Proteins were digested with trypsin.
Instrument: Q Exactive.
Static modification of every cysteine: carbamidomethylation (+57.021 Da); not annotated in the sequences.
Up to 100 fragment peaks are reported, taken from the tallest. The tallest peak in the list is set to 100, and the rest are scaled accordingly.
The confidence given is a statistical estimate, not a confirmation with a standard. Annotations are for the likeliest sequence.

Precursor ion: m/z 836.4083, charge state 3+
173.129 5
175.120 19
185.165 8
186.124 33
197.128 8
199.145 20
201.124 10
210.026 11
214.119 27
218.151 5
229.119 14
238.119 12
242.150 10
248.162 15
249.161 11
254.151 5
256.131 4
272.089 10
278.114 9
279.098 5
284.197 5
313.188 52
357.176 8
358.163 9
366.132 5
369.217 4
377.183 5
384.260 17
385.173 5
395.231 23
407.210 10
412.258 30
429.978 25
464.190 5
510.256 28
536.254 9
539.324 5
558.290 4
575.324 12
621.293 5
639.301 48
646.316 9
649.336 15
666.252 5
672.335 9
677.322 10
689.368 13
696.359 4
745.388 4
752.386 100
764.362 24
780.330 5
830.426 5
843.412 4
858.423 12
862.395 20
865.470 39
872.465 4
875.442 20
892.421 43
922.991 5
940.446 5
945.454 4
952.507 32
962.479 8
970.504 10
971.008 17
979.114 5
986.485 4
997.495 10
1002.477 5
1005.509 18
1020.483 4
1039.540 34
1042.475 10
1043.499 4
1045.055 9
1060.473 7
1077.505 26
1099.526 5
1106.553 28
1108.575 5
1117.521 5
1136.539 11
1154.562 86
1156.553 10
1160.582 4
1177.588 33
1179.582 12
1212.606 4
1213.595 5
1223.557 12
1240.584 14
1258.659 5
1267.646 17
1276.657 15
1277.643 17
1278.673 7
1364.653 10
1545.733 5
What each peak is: internal-SI-CO = 173.129, internal-VN-CO = 186.124, b2 = 199.145, internal-SI = 201.124, internal-VN = 214.119, internal-ID = 229.119, y2 = 248.162, internal-YN = 278.114, internal-DY = 279.098, b3 = 313.188, internal-IED = 358.163, internal-SDY = 366.132, internal-NVY = 377.183, a4 = 384.260, y3 = 395.231, b4 = 412.258, y4 = 510.256, b5-NH3 = 558.290, b5 = 575.324, y5-H2O = 621.293, y5 = 639.301, b6-NH3 = 672.335, b6 = 689.368, y6 = 752.386, y13-H2O^2 = 764.362, b7-NH3 = 858.423, y7 = 865.470, b7 = 875.442, b8-NH3 = 945.454, y8 = 952.507, b8 = 962.479, y9 = 1039.540, b9-NH3 = 1060.473, b9 = 1077.505, y10-H2O = 1136.539, y10 = 1154.562, b10-NH3 = 1223.557, b10 = 1240.584, y11 = 1267.646, y13 = 1545.733
Likeliest peptide: VVNVYNWSDYIDSSIIEDFTK
Confidence in the match: 99%
Elemental formula: C115H167N25O38
Theoretical neutral mass: 2506.1904 Da
Explained intensity: 59%
Bonds covered: 18 of 20